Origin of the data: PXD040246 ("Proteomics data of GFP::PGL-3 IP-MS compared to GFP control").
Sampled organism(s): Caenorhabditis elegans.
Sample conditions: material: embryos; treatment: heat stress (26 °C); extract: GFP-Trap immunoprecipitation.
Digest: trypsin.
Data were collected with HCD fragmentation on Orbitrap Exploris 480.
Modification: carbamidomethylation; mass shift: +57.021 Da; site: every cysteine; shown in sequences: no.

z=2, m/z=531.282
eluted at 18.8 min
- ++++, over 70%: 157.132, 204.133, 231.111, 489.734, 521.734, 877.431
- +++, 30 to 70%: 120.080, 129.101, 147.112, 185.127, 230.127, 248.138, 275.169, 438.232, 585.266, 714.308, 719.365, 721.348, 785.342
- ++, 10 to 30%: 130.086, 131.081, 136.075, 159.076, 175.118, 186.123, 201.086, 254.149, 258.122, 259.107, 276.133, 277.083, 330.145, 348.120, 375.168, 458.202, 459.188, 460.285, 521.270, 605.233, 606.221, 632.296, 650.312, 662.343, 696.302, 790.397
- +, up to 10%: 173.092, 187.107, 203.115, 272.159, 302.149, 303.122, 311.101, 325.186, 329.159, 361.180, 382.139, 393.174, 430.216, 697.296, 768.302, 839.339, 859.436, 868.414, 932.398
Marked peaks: [(175.118, "y1"), (460.285, "y4"), (662.343, "y6"), (719.365, "y7"), (790.397, "y8"), (877.431, "y9"), (185.127, "b2"), (272.159, "b3"), (430.216, "y9-H2O++"), (254.149, "b3-H2O"), (325.186, "b4-H2O"), (157.132, "a2")]
Sequences that fit:
1. ALSAGSDATIR 99%
Modifications: none
Intensity explained: 21%
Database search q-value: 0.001
Neutral mass: 1060.549 Da
Order taken from the database: A1-L2, S6-D7, A8-I10